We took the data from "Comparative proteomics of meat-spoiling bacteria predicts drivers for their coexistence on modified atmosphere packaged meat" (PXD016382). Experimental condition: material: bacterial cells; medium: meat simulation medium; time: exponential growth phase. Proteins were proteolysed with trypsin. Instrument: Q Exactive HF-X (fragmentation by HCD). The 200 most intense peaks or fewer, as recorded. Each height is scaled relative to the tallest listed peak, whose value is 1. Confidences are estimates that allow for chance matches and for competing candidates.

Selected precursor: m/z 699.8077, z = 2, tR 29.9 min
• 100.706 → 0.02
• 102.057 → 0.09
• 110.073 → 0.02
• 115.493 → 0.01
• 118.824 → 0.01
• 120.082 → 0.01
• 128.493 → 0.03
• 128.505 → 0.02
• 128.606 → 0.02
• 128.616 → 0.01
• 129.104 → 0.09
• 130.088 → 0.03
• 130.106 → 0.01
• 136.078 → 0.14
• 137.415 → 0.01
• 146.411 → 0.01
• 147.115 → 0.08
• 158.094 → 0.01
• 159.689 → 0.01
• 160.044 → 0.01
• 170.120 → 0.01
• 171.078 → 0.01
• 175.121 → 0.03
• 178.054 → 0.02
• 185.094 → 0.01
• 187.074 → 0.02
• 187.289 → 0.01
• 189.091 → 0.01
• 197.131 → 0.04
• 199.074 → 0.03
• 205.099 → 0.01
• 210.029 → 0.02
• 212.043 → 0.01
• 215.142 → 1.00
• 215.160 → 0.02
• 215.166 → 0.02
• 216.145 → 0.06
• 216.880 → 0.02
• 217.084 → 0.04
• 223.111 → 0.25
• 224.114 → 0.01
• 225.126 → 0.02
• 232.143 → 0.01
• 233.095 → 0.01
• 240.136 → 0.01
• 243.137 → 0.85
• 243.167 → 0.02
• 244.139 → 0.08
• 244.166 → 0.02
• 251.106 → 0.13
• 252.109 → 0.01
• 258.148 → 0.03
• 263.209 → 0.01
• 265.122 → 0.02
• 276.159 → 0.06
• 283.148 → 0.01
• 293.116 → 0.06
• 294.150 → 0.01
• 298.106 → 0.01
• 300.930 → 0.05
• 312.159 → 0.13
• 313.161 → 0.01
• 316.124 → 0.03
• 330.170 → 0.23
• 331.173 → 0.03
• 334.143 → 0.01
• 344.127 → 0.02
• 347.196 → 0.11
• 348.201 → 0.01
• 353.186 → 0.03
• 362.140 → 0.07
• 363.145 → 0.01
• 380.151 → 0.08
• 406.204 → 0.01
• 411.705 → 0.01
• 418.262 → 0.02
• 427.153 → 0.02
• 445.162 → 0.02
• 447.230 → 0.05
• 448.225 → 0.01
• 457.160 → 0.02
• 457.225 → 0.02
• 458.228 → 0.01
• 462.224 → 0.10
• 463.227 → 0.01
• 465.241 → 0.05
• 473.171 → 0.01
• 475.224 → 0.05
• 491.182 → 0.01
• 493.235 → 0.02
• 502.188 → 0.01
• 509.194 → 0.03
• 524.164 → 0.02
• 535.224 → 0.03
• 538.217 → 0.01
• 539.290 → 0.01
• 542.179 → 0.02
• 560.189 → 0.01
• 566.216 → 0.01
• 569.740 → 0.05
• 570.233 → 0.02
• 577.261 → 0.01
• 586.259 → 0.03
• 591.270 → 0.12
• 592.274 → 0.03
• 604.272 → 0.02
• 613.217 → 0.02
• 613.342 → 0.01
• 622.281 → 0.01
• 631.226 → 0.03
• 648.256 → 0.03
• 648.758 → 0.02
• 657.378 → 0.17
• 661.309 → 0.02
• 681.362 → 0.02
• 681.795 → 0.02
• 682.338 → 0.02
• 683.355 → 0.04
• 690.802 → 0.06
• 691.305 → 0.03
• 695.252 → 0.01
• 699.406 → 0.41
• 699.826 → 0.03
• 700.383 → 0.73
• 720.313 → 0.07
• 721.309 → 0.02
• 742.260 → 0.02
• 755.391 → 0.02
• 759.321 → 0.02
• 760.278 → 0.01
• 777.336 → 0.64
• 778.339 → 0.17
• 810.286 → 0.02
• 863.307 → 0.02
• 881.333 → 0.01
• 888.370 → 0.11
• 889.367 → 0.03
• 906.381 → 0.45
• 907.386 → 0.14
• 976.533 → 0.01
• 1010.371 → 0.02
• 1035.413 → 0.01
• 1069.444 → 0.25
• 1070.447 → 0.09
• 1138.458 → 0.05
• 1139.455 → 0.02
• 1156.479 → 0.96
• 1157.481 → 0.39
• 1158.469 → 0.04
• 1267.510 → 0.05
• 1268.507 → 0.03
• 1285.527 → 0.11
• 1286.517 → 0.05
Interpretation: LESYEGEEDAEK
Match confidence: near certain
Other candidates: n/a
Modified residues: none; Elemental formula: C58H87N13O27; Mass error: +12.4 ppm; Bond coverage: 11 of 11; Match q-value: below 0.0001; Precursor neutral mass: 1397.601 Da; Order taken from the database: none
Peak assignments: 147.115 is y1; 276.159 is y2; 347.196 is y3; 462.224 is y4; 591.270 is y5; 720.313 is y6; 777.336 is y7; 906.381 is y8; 1069.444 is y9; 535.224 is y9(2+); 1156.479 is y10; 1285.527 is y11; 243.137 is b2; 330.170 is b3; 493.235 is b4; 622.281 is b5; 129.104 is y1-18; 130.088 is y1-17; 258.148 is y2-18; 759.321 is y7-18; 888.370 is y8-18; 1138.458 is y10-18; 569.740 is y10-18(2+); 570.233 is y10-17(2+); 1267.510 is y11-18; 225.126 is b2-18; 312.159 is b3-18; 475.224 is b4-18; 604.272 is b5-18; 215.142 is a2; 465.241 is a4; 690.802 is parent-18(2+); 187.074 is internal EG; 189.091 is internal ES-28; 199.074 is internal ES-18; 217.084 is internal ES; 223.111 is internal SY-28; 233.095 is internal SY-18; 251.106 is internal SY; 265.122 is internal YE-28; 293.116 is internal YE; 362.140 is internal ESY-18; 380.151 is internal ESY; 445.162 is internal EGEE; 509.194 is internal ESYE; 102.057 is E immonium; 136.078 is Y immonium; 130.106 is y1-18 M+1; 216.145 is a2 M+1; 224.114 is internal SY-28 M+1; 244.139 is b2 M+1; 252.109 is internal SY M+1; 313.161 is b3-18 M+1; 331.173 is b3 M+1; 348.201 is y3 M+1; 363.145 is internal ESY-18 M+1; 463.227 is y4 M+1; 592.274 is y5 M+1; 691.305 is parent-18(2+) M+1; 778.339 is y7 M+1; 889.367 is y8-18 M+1; 907.386 is y8 M+1; 1070.447 is y9 M+1; 1139.455 is y10-18 M+1; 1157.481 is y10 M+1; 1268.507 is y11-18 M+1